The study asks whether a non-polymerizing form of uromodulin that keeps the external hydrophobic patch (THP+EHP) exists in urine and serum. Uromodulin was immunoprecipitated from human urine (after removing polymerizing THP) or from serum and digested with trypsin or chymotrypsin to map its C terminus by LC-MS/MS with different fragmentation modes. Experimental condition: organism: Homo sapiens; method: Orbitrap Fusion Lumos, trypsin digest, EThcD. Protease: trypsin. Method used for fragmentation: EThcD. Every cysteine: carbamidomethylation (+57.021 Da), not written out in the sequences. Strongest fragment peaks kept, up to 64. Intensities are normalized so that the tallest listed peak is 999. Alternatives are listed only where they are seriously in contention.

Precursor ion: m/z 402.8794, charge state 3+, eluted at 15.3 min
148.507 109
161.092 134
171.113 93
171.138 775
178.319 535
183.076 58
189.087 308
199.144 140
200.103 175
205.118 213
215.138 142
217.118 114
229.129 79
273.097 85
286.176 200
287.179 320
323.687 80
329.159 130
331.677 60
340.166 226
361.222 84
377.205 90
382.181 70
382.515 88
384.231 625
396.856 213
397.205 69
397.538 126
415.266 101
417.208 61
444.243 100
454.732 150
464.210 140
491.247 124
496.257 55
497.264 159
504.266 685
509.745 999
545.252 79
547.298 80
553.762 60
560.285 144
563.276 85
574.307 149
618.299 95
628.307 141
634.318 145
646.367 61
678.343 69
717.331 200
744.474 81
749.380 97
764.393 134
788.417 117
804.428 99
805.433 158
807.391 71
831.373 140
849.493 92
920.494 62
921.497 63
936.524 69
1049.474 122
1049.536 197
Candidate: AQVVDAYRER
Match probability: 0.99
Elemental formula: C51H83N17O17 | Matched intensity: 19% | Bonds covered: 8 of 9 | Order not shown by the fragments: A6-Y7
Peaks accounted for:
ion	m/z
b2-17	183.076
b2	200.103
parent-17^3	397.205
c4	415.266
z3	444.243
y7^2	454.732
z8^2	496.257
y8^2	504.266
z9^2	560.285
z5	678.343
c7	764.393
c8	920.494
c8+i	921.497
c9	1049.536
Probably mixed in: RAGYVVVSSDR, charge 3, m/z 403.55; its peaks: y4 464.210, b5 547.298, y5 563.276, b6 646.367